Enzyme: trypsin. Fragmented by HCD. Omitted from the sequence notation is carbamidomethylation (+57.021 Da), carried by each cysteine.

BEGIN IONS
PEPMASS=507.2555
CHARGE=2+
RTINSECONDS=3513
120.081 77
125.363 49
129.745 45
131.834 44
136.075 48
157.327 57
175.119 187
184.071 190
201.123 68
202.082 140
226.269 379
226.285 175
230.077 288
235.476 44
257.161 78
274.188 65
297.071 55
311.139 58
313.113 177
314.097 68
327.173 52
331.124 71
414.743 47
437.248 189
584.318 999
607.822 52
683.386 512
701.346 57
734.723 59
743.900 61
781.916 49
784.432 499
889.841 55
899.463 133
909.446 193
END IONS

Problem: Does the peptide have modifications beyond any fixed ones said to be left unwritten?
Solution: No, none.

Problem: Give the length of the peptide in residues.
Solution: It contains 8 residues.

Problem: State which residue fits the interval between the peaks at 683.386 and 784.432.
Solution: A gap of 101.046 fits threonine (T), residue mass 101.048.

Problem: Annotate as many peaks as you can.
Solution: y1 (175.12); y2 (274.19); y3 (437.25); y4 (584.32); y5 (683.39); y6 (784.43); y7 (899.46); b2 (230.08); b3 (331.12); y2-NH3 (257.16); b3-H2O (313.11); b3-NH3 (314.10); a2 (202.08); int. TV (201.12); int. FY (311.14); immonium F (120.08); immonium Y (136.08)

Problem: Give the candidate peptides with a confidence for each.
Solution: NDTVFYVR [0.99]

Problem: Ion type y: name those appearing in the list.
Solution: y1, y2, y3, y4, y5, y6 and y7.

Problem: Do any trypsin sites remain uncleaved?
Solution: No site was missed.